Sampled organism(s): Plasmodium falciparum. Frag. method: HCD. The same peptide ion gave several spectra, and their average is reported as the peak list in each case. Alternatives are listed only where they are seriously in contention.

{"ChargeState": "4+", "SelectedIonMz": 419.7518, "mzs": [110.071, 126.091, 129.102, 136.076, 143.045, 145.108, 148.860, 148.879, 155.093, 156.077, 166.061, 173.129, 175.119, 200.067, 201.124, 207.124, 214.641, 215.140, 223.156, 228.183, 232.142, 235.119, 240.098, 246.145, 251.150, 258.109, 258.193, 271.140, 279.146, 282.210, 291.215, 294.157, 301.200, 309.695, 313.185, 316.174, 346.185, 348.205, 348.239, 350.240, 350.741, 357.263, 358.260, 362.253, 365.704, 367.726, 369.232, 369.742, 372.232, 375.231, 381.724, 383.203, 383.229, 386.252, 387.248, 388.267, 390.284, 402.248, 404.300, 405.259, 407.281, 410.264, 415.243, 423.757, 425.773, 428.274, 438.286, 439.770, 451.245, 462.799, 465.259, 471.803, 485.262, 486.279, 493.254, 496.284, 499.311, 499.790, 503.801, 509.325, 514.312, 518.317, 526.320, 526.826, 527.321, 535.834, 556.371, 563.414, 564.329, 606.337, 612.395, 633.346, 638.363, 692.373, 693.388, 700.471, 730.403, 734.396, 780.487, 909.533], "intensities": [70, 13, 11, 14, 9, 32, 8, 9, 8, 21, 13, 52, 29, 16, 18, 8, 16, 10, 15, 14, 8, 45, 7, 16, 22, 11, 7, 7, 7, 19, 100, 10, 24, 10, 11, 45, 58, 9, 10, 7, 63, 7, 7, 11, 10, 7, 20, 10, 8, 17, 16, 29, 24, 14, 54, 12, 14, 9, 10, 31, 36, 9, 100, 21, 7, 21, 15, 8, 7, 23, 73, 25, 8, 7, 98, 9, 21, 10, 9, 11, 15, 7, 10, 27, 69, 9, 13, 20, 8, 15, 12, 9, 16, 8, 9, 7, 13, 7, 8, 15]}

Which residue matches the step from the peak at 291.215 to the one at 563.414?
Here the gap is 272.199, a match for lysine (K) with an iTRAQ 4-plex tag with its residue mass of 272.197.

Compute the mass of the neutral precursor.
From (m/z − 1.00728) × 4 we get 1674.978 Da.

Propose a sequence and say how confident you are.
[+144.1021]-SNFIQEIHK[+144.1021]K[+144.1021], probability 0.99

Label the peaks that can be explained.
mz,ion
291.215,y1+
493.254,b3+
465.259,a3+
110.071,Imm-H
527.321,y6-NH3++
350.741,y3++
346.185,b2+
407.281,y4++
145.108,tag ion
526.826,y6-H2O++
471.803,y5++
462.799,y5-H2O++
251.150,int(IH)
563.414,y2+
282.210,y2++
223.156,int(IH-CO)
606.337,b4+
258.109,int(QE)
693.388,b9++
535.834,y6++
410.264,int(HK[+144.1021])
232.142,b1+
240.098,int(QE-H2O)
700.471,y3+
734.396,b5+

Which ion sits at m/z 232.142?
The peak at m/z 232.142 is assigned to b1+, which represents the first residue (S), charge 1+.